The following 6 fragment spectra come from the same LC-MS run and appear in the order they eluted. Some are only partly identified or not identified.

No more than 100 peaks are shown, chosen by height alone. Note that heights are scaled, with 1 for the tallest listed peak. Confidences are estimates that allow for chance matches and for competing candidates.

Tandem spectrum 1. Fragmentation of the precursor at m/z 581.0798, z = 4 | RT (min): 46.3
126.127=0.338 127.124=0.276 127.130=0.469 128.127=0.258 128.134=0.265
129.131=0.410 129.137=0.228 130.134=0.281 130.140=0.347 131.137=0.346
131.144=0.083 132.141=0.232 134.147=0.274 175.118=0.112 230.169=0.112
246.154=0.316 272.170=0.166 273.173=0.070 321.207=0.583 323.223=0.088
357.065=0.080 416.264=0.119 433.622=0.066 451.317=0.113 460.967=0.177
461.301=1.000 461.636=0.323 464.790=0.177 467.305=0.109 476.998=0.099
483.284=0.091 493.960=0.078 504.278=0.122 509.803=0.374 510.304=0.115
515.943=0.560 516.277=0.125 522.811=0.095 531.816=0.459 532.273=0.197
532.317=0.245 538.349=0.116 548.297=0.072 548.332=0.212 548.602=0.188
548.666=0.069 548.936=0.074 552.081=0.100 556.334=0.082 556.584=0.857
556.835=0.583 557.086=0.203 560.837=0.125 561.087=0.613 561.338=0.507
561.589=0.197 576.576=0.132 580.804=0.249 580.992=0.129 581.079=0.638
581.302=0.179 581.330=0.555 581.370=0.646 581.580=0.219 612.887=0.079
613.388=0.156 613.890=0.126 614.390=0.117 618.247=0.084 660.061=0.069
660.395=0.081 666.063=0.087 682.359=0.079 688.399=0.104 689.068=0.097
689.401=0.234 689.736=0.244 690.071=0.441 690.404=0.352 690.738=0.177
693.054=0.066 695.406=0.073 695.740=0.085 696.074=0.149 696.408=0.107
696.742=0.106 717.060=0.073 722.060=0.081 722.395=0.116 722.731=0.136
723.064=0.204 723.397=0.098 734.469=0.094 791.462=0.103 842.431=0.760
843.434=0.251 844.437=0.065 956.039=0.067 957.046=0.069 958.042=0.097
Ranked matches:
1. (tmtpro)-K(tmtpro)EK(tmtpro)T(ph)PATTPEAR, unlikely, 30%
Interpreted peaks:
126.13 → tag reporter
127.12 → tag reporter
127.13 → tag reporter
128.13 → tag reporter
128.13 → tag reporter
129.13 → tag reporter
129.14 → tag reporter
130.13 → tag reporter
130.14 → tag reporter
131.14 → tag reporter
131.14 → tag reporter
132.14 → tag reporter
134.15 → tag reporter
175.12 → y1
246.15 → y2
433.62 → b3+++
493.96 → b4+++
556.58 → prec-H3PO4++++
556.84 → prec-H3PO4++++ 13C
557.09 → prec-H3PO4++++ 13C2
576.58 → prec-H2O++++
581.08 → prec++++
581.33 → prec++++ 13C
581.58 → prec++++ 13C2
842.43 → y8
843.43 → y8 13C
844.44 → y8 13C2

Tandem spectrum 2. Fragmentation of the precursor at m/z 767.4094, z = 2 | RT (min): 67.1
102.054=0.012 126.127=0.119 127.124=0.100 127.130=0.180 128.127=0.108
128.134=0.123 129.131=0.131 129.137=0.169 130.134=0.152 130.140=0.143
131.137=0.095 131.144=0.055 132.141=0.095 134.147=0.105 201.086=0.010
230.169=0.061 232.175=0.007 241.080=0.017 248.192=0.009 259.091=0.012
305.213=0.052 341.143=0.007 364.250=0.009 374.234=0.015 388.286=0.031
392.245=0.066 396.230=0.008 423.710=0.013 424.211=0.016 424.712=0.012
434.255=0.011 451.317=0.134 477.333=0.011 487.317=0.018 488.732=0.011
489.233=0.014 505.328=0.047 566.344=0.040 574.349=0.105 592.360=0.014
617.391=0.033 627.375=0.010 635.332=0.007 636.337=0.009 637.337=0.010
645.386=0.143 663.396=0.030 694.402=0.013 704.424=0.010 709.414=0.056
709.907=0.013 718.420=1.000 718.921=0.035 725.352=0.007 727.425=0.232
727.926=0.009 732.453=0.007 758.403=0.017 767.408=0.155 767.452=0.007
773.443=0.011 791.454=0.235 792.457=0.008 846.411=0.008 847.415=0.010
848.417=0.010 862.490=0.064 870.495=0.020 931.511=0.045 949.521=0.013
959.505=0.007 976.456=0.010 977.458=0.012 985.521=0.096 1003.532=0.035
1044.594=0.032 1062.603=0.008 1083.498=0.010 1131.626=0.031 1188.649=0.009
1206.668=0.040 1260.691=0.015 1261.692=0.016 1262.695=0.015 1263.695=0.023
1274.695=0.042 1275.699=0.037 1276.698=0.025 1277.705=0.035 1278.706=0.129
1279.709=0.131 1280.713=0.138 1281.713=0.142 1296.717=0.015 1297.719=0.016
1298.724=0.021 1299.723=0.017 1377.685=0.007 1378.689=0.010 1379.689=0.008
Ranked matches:
1. (tmtpro)-SLS(ph)APQDK(tmtpro), confident, 98%
Bond coverage: 7 of 7 | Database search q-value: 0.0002 | Stretches of unproven order: none
Interpreted peaks:
126.13 → tag reporter
127.12 → tag reporter
127.13 → tag reporter
128.13 → tag reporter
128.13 → tag reporter
129.13 → tag reporter
129.14 → tag reporter
130.13 → tag reporter
130.14 → tag reporter
131.14 → tag reporter
131.14 → tag reporter
132.14 → tag reporter
134.15 → tag reporter
305.21 → cleaved tag
341.14 → internal PQD
364.25 → a1
392.25 → b1
396.23 → y4++
451.32 → y1
477.33 → a2
487.32 → b2-H2O
505.33 → b2
566.34 → y2
574.35 → b3-H3PO4
645.39 → b4-H3PO4
694.40 → y3
718.42 → prec-H3PO4++
718.92 → prec-H3PO4++ 13C
725.35 → b4-H2O
758.40 → prec-H2O++
767.41 → prec++
773.44 → y4-H2O
791.45 → y4
792.46 → y4 13C
862.49 → y5
870.50 → b6-H3PO4
931.51 → y6-H3PO4
985.52 → b7-H3PO4
1044.59 → y7-H3PO4
1083.50 → b7

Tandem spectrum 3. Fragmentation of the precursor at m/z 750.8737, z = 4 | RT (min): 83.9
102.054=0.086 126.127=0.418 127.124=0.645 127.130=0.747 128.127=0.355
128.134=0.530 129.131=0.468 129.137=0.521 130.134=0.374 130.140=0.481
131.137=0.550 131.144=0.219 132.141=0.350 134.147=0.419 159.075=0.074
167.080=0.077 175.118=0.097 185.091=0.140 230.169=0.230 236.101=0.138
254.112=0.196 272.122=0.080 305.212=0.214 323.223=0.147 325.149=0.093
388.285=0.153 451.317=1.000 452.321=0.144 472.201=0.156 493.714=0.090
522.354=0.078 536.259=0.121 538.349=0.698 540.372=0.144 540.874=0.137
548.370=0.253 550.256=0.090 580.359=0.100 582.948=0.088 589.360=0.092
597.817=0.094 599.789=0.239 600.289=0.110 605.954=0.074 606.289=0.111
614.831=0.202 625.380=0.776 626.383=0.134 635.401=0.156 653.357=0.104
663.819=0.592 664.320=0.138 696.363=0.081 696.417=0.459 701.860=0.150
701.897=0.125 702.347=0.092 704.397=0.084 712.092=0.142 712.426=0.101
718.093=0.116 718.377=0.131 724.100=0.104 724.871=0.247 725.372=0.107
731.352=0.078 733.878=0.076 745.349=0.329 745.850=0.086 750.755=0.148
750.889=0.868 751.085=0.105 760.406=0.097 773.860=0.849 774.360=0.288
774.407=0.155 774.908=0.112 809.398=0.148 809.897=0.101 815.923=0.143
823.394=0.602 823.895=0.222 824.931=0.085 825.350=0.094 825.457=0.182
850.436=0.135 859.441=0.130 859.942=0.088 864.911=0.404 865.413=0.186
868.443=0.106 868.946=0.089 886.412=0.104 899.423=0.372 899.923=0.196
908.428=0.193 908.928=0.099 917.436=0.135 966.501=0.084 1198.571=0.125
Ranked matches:
1. (tmtpro)-RQDS(ph)DLVQYGVTSPSSAEASSK(tmtpro), probable, 95%
Bond coverage: 14 of 21 | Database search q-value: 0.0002 | Stretches of unproven order: R1-D3, S4-D5, T12-S13, P14-A17
Interpreted peaks:
102.05 → Imm-E
126.13 → tag reporter
127.12 → tag reporter
127.13 → tag reporter
128.13 → tag reporter
128.13 → tag reporter
129.13 → tag reporter
129.14 → tag reporter
130.13 → tag reporter
130.14 → tag reporter
131.14 → tag reporter
131.14 → tag reporter
132.14 → tag reporter
134.15 → tag reporter
159.08 → internal SA
167.08 → internal SP-H2O
185.09 → internal SP
254.11 → internal SPS-H2O
272.12 → internal SPS
305.21 → cleaved tag
451.32 → y1
452.32 → y1 13C
472.20 → internal PSSAE
493.71 → b5++
538.35 → y2
550.26 → b6++
599.79 → b7++
600.29 → b7++ 13C
614.83 → b8-H3PO4++
625.38 → y3
626.38 → y3 13C
663.82 → b8++
664.32 → b8++ 13C
696.36 → b9-H3PO4++
696.42 → y4
704.40 → b3
724.87 → b10-H3PO4++
725.37 → b10-H3PO4++ 13C
745.35 → b9++
745.85 → b9++ 13C
773.86 → b10++
774.36 → b10++ 13C
774.41 → b11-H3PO4++
774.91 → b11-H3PO4++ 13C
823.39 → b11++
823.90 → b11++ 13C
824.93 → b12-H3PO4++
825.46 → y5
864.91 → b12-H2O++
865.41 → b12-H2O++ 13C
868.44 → b13-H3PO4++
868.95 → b13-H3PO4++ 13C
908.43 → b13-H2O++
908.93 → b13-H2O++ 13C
917.44 → b13++
966.50 → y7-NH3
1198.57 → b7

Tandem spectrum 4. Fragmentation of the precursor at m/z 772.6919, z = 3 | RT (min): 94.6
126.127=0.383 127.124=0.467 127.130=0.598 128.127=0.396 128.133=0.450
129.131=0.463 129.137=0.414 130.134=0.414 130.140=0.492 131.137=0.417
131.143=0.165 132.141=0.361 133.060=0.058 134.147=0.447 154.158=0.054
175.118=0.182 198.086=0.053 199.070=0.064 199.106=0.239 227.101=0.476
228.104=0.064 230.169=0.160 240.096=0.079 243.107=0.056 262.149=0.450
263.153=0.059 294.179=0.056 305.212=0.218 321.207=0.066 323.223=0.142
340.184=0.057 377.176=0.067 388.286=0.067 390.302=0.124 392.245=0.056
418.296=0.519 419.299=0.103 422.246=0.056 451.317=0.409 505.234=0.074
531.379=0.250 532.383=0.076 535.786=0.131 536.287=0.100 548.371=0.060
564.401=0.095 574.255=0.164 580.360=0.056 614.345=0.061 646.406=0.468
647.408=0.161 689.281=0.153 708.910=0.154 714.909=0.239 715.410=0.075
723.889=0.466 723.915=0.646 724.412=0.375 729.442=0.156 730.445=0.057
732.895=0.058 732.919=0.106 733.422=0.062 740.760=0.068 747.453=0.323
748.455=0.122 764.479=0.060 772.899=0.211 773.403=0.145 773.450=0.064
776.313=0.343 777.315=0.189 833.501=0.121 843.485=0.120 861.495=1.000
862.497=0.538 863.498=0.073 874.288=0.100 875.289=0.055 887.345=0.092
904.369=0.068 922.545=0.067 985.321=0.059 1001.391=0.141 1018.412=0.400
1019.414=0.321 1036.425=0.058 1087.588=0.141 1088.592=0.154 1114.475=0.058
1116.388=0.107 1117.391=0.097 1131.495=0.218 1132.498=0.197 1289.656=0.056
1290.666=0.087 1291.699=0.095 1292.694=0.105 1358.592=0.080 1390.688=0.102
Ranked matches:
1. (tmtpro)-LLDTNPEINQSDS(ph)QDSR, confident, 98%
Bond coverage: 12 of 16 | Stretches of unproven order: P6-E7, N9-Q10, S11-S13
Interpreted peaks:
126.13 → tag reporter
127.12 → tag reporter
127.13 → tag reporter
128.13 → tag reporter
128.13 → tag reporter
129.13 → tag reporter
129.14 → tag reporter
130.13 → tag reporter
130.14 → tag reporter
131.14 → tag reporter
131.14 → tag reporter
132.14 → tag reporter
134.15 → tag reporter
175.12 → y1
199.11 → internal PE-CO
227.10 → internal PE
228.10 → internal PE 13C
243.11 → internal NQ
262.15 → y2
263.15 → y2 13C
305.21 → cleaved tag
340.18 → internal PEI
377.18 → y3
390.30 → a1
418.30 → b1
419.30 → b1 13C
505.23 → y4
531.38 → b2
532.38 → b2 13C
574.26 → y5-H3PO4
646.41 → b3
647.41 → b3 13C
689.28 → y6-H3PO4
729.44 → b4-H2O
730.45 → b4-H2O 13C
747.45 → b4
748.46 → b4 13C
776.31 → y7-H3PO4
777.32 → y7-H3PO4 13C
833.50 → a5
843.49 → b5-H2O
861.50 → b5
862.50 → b5 13C
863.50 → b5 13C2
874.29 → y7
875.29 → y7 13C
904.37 → y8-H3PO4
985.32 → y8-NH3
1018.41 → y9-H3PO4
1019.41 → y9-H3PO4 13C
1087.59 → b7
1088.59 → b7 13C
1116.39 → y9
1117.39 → y9 13C
1131.50 → y10-H3PO4
1132.50 → y10-H3PO4 13C

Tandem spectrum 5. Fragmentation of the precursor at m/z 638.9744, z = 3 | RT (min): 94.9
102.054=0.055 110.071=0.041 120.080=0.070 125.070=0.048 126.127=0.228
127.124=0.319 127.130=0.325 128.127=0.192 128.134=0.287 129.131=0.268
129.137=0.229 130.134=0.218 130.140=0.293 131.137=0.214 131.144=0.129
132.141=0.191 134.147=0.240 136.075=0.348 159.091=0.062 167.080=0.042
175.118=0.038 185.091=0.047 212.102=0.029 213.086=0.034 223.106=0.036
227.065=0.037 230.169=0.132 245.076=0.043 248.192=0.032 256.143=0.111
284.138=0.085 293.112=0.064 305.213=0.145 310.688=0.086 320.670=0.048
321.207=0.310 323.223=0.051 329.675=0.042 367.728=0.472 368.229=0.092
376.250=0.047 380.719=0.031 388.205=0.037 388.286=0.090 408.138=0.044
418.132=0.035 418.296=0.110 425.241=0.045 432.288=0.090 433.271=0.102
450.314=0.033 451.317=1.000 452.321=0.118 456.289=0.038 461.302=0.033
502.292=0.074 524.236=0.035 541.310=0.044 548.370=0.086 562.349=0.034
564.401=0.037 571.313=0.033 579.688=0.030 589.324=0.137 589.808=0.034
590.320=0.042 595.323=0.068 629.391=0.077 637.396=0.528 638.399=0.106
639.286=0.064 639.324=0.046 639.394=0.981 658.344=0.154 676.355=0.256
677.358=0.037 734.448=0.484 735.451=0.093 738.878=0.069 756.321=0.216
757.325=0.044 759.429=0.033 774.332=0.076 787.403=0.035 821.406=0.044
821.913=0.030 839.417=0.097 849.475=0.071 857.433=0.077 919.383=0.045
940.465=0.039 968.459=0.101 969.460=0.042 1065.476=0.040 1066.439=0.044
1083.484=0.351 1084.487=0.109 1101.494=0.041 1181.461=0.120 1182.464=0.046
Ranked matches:
1. (tmtpro)-QS(ph)SSYEDPWK(tmtpro), probable, 90%
2. (tmtpro)-QSS(ph)SYEDPWK(tmtpro), unlikely, 10%
The doubt is over which residue is modified.
Bond coverage: 5 of 9 | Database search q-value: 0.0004 | Stretches of unproven order: S2-S4, Y5-E6, P8-W9
Interpreted peaks (top candidate):
102.05 → Imm-E
126.13 → tag reporter
127.12 → tag reporter
127.13 → tag reporter
128.13 → tag reporter
128.13 → tag reporter
129.13 → tag reporter
129.14 → tag reporter
130.13 → tag reporter
130.14 → tag reporter
131.14 → tag reporter
131.14 → tag reporter
132.14 → tag reporter
134.15 → tag reporter
136.08 → Imm-Y
159.09 → Imm-W
185.09 → internal DP-CO
213.09 → internal DP
227.07 → internal ED-H2O
245.08 → internal ED
256.14 → internal PW-CO
284.14 → internal PW
293.11 → internal YE
305.21 → cleaved tag
310.69 → y2-NH3++
367.73 → y3++
368.23 → y3++ 13C
408.14 → internal YED
425.24 → y4++
433.27 → b1
451.32 → y1
452.32 → y1 13C
502.29 → b2-H3PO4
589.32 → b3-H3PO4
676.36 → b4-H3PO4
677.36 → b4-H3PO4 13C
734.45 → y3
735.45 → y3 13C
756.32 → b4-H2O
757.33 → b4-H2O 13C
774.33 → b4
839.42 → b5-H3PO4
849.48 → y4
919.38 → b5-H2O
968.46 → b6-H3PO4
969.46 → b6-H3PO4 13C
1066.44 → b6
1083.48 → b7-H3PO4
1084.49 → b7-H3PO4 13C
1181.46 → b7
1182.46 → b7 13C

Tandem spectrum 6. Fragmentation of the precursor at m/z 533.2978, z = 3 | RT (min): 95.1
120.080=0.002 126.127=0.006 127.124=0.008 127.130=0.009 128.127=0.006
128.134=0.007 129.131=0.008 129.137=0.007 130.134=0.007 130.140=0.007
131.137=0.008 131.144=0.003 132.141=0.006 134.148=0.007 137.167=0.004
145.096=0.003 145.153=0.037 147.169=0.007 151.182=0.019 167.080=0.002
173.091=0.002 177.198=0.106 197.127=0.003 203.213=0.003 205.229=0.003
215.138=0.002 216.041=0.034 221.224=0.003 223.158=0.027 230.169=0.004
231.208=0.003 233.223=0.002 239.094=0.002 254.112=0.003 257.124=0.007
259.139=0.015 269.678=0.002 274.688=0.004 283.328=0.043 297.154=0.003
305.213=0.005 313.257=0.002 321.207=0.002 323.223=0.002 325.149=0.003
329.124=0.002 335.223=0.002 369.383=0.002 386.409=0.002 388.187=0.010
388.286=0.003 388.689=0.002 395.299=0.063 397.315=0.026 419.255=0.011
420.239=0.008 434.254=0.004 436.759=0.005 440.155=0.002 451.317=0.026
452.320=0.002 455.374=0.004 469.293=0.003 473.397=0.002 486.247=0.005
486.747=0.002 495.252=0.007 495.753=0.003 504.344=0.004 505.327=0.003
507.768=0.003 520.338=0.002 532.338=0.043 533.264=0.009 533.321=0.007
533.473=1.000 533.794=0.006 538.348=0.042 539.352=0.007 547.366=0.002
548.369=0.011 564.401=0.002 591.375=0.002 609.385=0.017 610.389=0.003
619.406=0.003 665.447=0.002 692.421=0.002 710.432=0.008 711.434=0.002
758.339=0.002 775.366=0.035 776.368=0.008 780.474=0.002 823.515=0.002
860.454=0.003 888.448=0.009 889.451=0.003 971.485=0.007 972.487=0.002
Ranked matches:
1. (tmtpro)-NLY(ph)LTASK(tmtpro), confident, 99%
Bond coverage: 6 of 7 | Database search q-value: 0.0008 | Stretches of unproven order: L2-Y3
Interpreted peaks:
126.13 → tag reporter
127.12 → tag reporter
127.13 → tag reporter
128.13 → tag reporter
128.13 → tag reporter
129.13 → tag reporter
129.14 → tag reporter
130.13 → tag reporter
130.14 → tag reporter
131.14 → tag reporter
131.14 → tag reporter
132.14 → tag reporter
134.15 → tag reporter
216.04 → Imm-Y(ph)
269.68 → y2++
305.21 → cleaved tag
419.26 → b1
451.32 → y1
452.32 → y1 13C
504.34 → a2
520.34 → y2-H2O
538.35 → y2
539.35 → y2 13C
591.38 → y3-H2O
609.39 → y3
610.39 → y3 13C
692.42 → y4-H2O
710.43 → y4
711.43 → y4 13C
758.34 → b3-NH3
775.37 → b3
776.37 → b3 13C
823.52 → y5
860.45 → a4
888.45 → b4
889.45 → b4 13C
971.49 → b5-H2O
972.49 → b5-H2O 13C

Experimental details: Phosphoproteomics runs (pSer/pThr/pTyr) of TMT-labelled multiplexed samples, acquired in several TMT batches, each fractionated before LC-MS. Sample details: fraction: 5. Digestion of the proteins employed trypsin. How were the ions fragmented? By HCD.